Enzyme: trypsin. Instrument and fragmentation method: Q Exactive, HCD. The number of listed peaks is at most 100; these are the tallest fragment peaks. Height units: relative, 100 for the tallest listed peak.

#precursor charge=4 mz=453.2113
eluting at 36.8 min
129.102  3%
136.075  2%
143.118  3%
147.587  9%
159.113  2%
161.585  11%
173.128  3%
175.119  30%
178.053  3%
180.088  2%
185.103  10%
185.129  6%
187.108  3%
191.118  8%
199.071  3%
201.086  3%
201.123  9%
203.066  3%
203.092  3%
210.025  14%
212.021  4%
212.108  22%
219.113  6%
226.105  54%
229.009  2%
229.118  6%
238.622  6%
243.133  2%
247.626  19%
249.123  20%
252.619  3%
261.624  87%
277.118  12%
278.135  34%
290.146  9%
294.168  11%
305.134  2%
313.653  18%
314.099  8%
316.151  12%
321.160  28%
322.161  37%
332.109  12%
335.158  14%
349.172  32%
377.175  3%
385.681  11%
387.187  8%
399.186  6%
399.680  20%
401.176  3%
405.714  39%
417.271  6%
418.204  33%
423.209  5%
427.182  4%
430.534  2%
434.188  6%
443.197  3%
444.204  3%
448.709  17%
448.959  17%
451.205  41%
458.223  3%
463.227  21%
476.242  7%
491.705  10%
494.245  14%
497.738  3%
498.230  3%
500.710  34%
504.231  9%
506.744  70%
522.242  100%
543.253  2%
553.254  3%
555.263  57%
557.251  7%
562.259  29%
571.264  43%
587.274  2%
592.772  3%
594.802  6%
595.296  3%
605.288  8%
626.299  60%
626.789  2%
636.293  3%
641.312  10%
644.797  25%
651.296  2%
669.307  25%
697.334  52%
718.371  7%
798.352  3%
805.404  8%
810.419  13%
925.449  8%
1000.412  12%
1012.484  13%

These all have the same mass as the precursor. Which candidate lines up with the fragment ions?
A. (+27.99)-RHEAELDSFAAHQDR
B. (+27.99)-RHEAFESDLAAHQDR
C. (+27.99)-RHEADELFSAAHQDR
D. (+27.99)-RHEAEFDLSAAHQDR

B, which is (+27.99)-RHEAFESDLAAHQDR. b and y ions with a match: 21 for A, 33 for B, 19 for C and 26 for D.

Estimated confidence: strong, 85%
Labelled peaks: 522.242 (b4+) | 261.624 (b4++) | 506.744 (y9++) | 626.299 (y5+) | 555.263 (y4+) | 226.105 (b3++) | 697.334 (y6+) | 571.264 (y10++) | 451.205 (b3+) | 405.714 (y7++) | 322.161 (b2+) | 278.135 (y4++) | 500.710 (b8++) | 418.204 (y3+) | 349.172 (y6++) | 175.119 (y1+) | 562.259 (y10-H2O++) | 644.797 (y11++) | 669.307 (b5+) | 463.227 (y8++) | 249.123 (FE-CO internal) | 399.680 (b6++) | 313.653 (y5++) | 448.709 (precursor-H2O++++) | 448.959 (precursor-NH3++++) | 335.158 (b5++) | 494.245 (a4+) | 1012.484 (y9+) | 810.419 (y7+) | 277.118 (FE internal) | 316.151 (SDL internal) | 1000.412 (b8+) | 332.109 (ESD internal) | 161.585 (b2++) | 294.168 (a2+) | 641.312 (a5+) | 185.103 (b1+) | 491.705 (b8-H2O++) | 201.123 (DL-CO internal) | 290.146 (y2+) | 504.231 (b4-H2O+) | 387.187 (SDLA internal) | 191.118 (AF-CO internal) | 314.099 (ESD-H2O internal) | 925.449 (y8+) | 557.251 (b9++) | 434.188 (b7-H2O++) | 229.118 (DL internal) | 219.113 (AF internal) | 185.129 (LA internal) | 423.209 (a3+) | 203.066 (SD internal) | 497.738 (y9-H2O++) | 798.352 (b6+) | 498.230 (y9-NH3++) | 443.197 (b7++) | 252.619 (b4-H2O++) | 401.176 (y3-NH3+) | 201.086 (EA internal) | 592.772 (b10++) | 305.134 (b2-NH3+) | 651.296 (b5-H2O+)